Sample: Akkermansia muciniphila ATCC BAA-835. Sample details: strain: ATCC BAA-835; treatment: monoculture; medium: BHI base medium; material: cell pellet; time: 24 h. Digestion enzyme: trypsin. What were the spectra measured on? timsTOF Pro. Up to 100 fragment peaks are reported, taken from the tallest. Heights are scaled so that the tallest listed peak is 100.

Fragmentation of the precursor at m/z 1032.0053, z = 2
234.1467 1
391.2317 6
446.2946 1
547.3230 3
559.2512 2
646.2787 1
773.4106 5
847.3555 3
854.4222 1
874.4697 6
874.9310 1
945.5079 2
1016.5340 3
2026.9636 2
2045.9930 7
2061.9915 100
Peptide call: MLADQSSNSIAATPEGVPFK
Chance of being right: 0.90
Modifications: none; Molecular formula: C89H143N23O31S; Monoisotopic mass: 2062.0041 Da; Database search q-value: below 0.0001; Protein match: Coagulation factor 5/8 type domain protein (Amuc_0803, B2UQA1); Residues: 128-147; Neutral mass: 2061.996 Da; Order not shown by the fragments: M1-Q5, S7-N8, S9-I10, P14-E15, G16-V17, P18-K20
Peak assignments:
391.2317,y3
874.4697,y8
773.4106,y7
1016.5340,y10
547.3230,y5
847.3555,b8
945.5079,y9
559.2512,b5
646.2787,b6